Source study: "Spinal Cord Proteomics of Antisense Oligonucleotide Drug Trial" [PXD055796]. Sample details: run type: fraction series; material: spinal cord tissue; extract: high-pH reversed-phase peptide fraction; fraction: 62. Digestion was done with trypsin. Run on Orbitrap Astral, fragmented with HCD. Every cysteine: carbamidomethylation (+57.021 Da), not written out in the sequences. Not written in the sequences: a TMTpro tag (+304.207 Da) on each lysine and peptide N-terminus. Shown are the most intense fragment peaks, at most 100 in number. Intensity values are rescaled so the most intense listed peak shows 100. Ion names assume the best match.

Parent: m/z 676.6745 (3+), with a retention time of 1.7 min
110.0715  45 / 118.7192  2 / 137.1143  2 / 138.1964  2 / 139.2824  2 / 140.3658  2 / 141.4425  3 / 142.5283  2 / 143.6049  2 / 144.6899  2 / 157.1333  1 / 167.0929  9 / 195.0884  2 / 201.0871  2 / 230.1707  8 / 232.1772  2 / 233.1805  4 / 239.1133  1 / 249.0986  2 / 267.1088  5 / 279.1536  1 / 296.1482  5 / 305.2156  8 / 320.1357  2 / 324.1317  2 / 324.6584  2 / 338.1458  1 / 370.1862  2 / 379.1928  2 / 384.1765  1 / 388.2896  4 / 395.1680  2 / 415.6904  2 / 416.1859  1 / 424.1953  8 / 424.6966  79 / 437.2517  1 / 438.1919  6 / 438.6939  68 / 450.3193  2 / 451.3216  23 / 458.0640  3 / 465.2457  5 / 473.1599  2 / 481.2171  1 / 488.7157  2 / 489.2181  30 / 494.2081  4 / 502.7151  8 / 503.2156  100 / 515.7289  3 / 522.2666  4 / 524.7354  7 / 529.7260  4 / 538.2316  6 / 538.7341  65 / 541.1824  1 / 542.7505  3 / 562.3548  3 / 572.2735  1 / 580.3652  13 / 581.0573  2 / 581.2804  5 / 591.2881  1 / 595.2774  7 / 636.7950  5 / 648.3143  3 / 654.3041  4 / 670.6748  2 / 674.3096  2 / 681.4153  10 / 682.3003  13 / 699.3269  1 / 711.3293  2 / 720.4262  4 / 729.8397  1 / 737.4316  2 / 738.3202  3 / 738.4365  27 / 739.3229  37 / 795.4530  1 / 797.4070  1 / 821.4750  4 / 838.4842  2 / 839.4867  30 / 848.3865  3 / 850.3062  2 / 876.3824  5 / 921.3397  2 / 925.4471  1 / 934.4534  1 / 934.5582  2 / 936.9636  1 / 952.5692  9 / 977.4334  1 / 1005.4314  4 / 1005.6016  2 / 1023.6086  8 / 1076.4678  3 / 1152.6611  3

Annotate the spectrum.
451.32 [y1 +K], 580.37 [y2 +E], 681.42 [y3 +T], 738.44 [y4 +G], 839.49 [y5 +T], 952.57 [y6 +L], 1023.61 [y7 +A], 1152.66 [y8 +E], 465.25 [b1 +C], 522.27 [b2 +G], 682.30 [b3 +C], 739.32 [b4 +G], 876.38 [b5 +H], 438.69 [b5(2+)], 1005.43 [b6 +E], 503.22 [b6(2+)], 1076.47 [b7 +A], 538.73 [b7(2+)], 595.28 [b8(2+) +L], 674.31 [b10(2+) +TG], 562.35 [y2-H2O], 720.43 [y4-H2O], 821.48 [y5-H2O], 934.56 [y6-H2O], 1005.60 [y7-H2O], 494.21 [b6-H2O(2+)], 529.73 [b7-H2O(2+)], 636.80 [b9-H2O(2+)], 437.25 [a1], 654.30 [a3], 711.33 [a4], 848.39 [a5], 977.43 [a6], 670.67 [p-H2O(3+)], 167.09 [internal GH-CO], 195.09 [internal GH], 201.09 [internal EA], 239.11 [internal HE-CO], 249.10 [internal HE-H2O], 267.11 [internal HE], 320.14 [internal HEA-H2O], 324.13 [internal GHE], 338.15 [internal HEA], 395.17 [internal GHEA], 110.07 [imm H], 305.22 [tag ion]

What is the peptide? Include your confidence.
CGCGHEALTGTEK
Estimated confidence: very high, 99%